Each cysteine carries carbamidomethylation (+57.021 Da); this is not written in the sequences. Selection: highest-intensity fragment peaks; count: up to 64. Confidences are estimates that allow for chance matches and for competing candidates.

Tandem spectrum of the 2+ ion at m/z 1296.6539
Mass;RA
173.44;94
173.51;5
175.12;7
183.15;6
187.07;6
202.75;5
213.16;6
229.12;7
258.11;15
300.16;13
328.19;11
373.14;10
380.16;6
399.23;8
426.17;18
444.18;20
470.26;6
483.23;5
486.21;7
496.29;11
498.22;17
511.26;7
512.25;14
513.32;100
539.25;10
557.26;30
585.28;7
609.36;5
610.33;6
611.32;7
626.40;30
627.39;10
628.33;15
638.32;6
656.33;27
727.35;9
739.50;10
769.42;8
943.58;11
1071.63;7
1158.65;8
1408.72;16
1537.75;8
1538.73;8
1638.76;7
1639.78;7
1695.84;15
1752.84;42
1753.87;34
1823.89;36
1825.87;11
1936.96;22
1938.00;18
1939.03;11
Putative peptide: AGEADLVIAGGTESM[+31.9898]SGAGFILPGAIR
Match probability: 90%
Molecular formula: C111H182N30O39S; Monoisotopic mass: 2591.2901 Da; Error: +1.2 ppm; Matched intensity: 60%; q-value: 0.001; Source protein: Acetyl-CoA C-acetyltransferase (atoB, D5RE94); Protein positions: 104-130; Species: Fusobacterium nucleatum; Stretches of unproven order: A1-E3, A4-D5, G11-T12, S14-M15, G17-A18, G19-F20, P23-I26
Peak labels: y1 (175.12) | int(GE) (187.07) | int(LV) (213.16) | int(DL) (229.12) | b3 (258.11) | int(ADL) (300.16) | int(ADLV) (399.23) | b5-H2O (426.17) | b5 (444.18) | y5-NH3 (496.29) | y5 (513.32) | b6-H2O (539.25) | b6 (557.26) | y6 (626.40) | a7 (628.33) | b7-H2O (638.32) | b7 (656.33) | y7 (739.50) | b8 (769.42) | y9 (943.58) | y11 (1071.63) | y12 (1158.65) | y14 (1408.72) | y15 (1537.75) | y17 (1695.84) | y18 (1752.84) | y19 (1823.89) | y20 (1936.96)

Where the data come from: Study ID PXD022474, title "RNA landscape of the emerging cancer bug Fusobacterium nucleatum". The sample derives from Fusobacterium nucleatum subsp. nucleatum ATCC 23726. Experimental condition: strain: ATCC 23726. Enzyme: trypsin. Fragmentation was carried out by HCD, with Orbitrap Fusion as the instrument.